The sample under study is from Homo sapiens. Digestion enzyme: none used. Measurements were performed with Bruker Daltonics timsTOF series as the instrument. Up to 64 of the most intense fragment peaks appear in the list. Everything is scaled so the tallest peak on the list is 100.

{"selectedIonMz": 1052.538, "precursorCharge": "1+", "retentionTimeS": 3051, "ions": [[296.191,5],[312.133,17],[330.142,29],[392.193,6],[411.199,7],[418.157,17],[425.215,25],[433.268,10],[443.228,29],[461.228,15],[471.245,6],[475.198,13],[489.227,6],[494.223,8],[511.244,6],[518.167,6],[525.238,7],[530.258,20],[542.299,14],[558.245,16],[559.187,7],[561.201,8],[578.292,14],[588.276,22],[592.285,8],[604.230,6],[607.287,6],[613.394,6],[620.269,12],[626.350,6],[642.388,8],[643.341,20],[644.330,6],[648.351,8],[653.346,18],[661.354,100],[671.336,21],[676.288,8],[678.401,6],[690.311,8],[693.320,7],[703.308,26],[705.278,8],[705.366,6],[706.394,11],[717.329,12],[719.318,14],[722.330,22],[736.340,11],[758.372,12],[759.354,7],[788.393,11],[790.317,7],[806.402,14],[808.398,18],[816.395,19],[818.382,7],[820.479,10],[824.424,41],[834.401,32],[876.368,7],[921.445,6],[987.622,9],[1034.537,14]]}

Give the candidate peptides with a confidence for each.
VEYPMTLSL [good, 90%]

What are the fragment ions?
internal PMT-H2O 312.133
internal PMT 330.142
b3 392.193
y4 433.268
internal PMTL 443.228
b4 489.227
internal PMTLS 530.258
a5 592.285
b5 620.269
y6-H2O 643.341
y6 661.354
b6-H2O 703.308
y7-H2O 806.402
b7-H2O 816.395
y7 824.424
b7 834.401
b8 921.445
parent-H2O 1034.537

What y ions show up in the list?
y4, y6 and y7.

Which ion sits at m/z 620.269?
Identity of m/z 620.269: b5 - the first 5 residues (VEYPM), charge 1+.

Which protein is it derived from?
Biliverdin reductase A (BLVRA, P53004), residues 96 to 104.